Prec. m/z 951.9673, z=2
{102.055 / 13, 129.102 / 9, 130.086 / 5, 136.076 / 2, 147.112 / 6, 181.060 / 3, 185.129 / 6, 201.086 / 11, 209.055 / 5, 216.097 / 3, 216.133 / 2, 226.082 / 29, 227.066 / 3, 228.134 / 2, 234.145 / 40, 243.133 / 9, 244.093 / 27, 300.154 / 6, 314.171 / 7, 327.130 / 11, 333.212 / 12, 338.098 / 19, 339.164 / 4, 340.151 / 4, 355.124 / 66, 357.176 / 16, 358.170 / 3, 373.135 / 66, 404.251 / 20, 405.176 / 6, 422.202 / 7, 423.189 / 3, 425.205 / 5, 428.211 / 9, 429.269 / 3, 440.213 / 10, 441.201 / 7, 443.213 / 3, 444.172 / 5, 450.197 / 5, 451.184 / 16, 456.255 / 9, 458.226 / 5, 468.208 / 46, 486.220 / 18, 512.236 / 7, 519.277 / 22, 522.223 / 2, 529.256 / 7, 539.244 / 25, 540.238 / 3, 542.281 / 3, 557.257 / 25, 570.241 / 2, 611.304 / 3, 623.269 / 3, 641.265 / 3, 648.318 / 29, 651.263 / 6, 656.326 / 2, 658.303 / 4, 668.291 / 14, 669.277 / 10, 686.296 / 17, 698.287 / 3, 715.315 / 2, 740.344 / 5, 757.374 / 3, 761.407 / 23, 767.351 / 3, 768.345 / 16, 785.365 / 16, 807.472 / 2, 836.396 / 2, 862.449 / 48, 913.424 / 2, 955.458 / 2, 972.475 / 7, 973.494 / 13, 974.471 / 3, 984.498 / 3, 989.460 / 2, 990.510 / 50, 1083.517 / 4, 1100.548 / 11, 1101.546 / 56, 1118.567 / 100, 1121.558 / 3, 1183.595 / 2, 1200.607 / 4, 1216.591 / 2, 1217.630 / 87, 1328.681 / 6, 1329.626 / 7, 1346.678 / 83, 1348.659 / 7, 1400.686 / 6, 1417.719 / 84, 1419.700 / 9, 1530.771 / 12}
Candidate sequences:
  ENELAEVQQTLEDAVSK, confident, 99%
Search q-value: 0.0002
From protein: Male fertility factor kl3 (kl-3, A8Y5B7)
Position in protein: 3418-3434
Organism: Drosophila melanogaster
Neutral mass: 1901.920 Da
Stretches of unproven order: E1-N2
What each peak is: a1 = 102.055 | y1-H2O = 129.102 | y1-NH3 = 130.086 | y1 = 147.112 | int. LA = 185.129 | int. AE = 201.086 | a2 = 216.097 | y2-H2O = 216.133 | b2-H2O = 226.082 | b2-NH3 = 227.066 | int. VQ = 228.134 | y2 = 234.145 | int. EL = 243.133 | b2 = 244.093 | int. AEV = 300.154 | int. ELA = 314.171 | y3 = 333.212 | int. NEL-H2O = 339.164 | b3-H2O = 355.124 | int. NEL = 357.176 | int. QQT = 358.170 | b3 = 373.135 | y4 = 404.251 | int. NELA = 428.211 | int. ELAE = 443.213 | a4 = 458.226 | b4-H2O = 468.208 | b4 = 486.220 | y5 = 519.277 | b5-H2O = 539.244 | b5 = 557.257 | y6 = 648.318 | a6 = 658.303 | b6-H2O = 668.291 | b6-NH3 = 669.277 | b6 = 686.296 | a7 = 757.374 | y7 = 761.407 | b7-H2O = 767.351 | b7-NH3 = 768.345 | b7 = 785.365 | y8 = 862.449 | b8 = 913.424 | y9 = 990.510 | y10-H2O = 1100.548 | y10-NH3 = 1101.546 | y10 = 1118.567 | y11-NH3 = 1200.607 | y11 = 1217.630 | y12 = 1346.678 | y13-NH3 = 1400.686 | y13 = 1417.719

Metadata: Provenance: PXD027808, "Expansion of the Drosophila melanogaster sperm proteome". Taxon: Drosophila melanogaster. Enzyme: trypsin. Measurements were performed with Q Exactive as the instrument.